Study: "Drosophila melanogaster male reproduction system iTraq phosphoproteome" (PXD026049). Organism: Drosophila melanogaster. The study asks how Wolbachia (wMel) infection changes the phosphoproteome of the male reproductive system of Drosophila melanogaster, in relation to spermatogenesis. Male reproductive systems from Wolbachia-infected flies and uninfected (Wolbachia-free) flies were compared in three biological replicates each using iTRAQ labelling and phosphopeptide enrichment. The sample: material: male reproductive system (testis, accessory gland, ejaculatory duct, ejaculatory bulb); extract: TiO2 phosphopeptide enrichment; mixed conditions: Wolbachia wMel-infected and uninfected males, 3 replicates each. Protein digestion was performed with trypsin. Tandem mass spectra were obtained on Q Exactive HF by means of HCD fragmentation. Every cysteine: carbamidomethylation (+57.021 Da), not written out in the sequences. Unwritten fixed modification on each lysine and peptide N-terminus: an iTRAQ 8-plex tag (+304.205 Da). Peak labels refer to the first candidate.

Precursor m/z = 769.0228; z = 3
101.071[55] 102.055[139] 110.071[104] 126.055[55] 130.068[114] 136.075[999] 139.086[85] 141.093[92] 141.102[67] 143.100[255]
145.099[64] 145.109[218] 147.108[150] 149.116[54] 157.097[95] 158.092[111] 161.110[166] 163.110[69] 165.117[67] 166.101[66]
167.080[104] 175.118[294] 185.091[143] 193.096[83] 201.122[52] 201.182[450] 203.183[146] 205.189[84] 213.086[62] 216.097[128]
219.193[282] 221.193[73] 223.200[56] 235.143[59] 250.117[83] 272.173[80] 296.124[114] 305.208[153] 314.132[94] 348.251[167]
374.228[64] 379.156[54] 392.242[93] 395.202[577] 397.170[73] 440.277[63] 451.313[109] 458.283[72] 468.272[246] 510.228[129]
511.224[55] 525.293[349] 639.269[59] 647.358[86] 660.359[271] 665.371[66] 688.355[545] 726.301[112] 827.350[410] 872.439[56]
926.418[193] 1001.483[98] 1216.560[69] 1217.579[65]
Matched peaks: 136.075 -> Imm-Y, 395.202 -> y3, 688.355 -> b3, 827.350 -> y7, 525.293 -> b2, 175.118 -> y1, 660.359 -> a3, 468.272 -> b1, 926.418 -> y8, 305.208 -> whole tag, 185.091 -> int(PS), 102.055 -> Imm-E, 510.228 -> y4, 216.097 -> int(TN), 296.124 -> int(PSE-H2O), 726.301 -> y6, 158.092 -> y1-NH3, 167.080 -> int(PS-H2O), 1001.483 -> b6, 157.097 -> int(PS-CO), 314.132 -> int(PSE), 1216.560 -> b8, 440.277 -> a1, 639.269 -> y5, 872.439 -> b5, 379.156 -> int(TNY), 201.122 -> int(VT)
Peptide: YGYPSETNYVTSEDGYR, probability 99%
Chemical formula: C95[13C]7H145N24[15N]O36; Calculated mass: 2304.0489 Da; Precursor error: -1.0 ppm; Cleavages seen: 13 of 16; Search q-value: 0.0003; Measured neutral mass: 2304.047 Da; Residues the ladder does not order: P4-S5, T7-N8, G15-Y16